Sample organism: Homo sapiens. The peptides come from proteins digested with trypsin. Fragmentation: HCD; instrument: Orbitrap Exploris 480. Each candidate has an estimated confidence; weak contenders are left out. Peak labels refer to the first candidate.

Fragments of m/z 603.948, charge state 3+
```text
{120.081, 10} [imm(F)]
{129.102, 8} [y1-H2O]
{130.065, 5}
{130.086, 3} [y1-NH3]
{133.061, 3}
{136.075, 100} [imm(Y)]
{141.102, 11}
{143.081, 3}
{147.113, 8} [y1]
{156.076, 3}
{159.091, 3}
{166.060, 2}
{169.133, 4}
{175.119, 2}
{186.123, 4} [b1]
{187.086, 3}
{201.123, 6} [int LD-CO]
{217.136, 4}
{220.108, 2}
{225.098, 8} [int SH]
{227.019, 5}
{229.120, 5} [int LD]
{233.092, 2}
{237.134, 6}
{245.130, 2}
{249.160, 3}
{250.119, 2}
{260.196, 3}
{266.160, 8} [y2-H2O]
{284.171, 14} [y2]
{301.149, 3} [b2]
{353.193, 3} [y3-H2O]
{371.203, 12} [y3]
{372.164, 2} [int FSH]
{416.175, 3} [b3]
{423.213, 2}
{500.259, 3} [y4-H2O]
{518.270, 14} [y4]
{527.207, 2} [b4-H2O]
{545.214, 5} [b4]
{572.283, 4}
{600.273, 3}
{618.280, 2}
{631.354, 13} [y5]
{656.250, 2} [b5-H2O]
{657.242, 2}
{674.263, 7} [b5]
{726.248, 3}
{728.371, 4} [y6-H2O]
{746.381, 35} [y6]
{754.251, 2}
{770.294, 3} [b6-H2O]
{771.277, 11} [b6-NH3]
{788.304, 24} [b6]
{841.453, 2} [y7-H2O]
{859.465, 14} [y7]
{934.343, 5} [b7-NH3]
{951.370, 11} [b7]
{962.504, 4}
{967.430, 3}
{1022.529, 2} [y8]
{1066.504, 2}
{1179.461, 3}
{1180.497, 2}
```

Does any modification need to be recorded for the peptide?
Yes, this peptide has carbamidomethylation on the N-terminus.

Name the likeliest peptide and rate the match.
[+57.0215]-KDDEENYLDLFSHK
Probability: 0.90

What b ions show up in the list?
b1, b2, b3, b4, b5, b6 and b7.

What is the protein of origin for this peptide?
KH domain-containing, RNA-binding, signal transduction-associated protein 1 (KHDRBS1, Q07666), residues 139 to 152.

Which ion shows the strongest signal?
For m/z 136.075, the assignment is imm(Y): the immonium ion of tyrosine.

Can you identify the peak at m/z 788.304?
That peak, m/z 788.304, is b6: the first 6 residues (KDDEEN), charge 1+.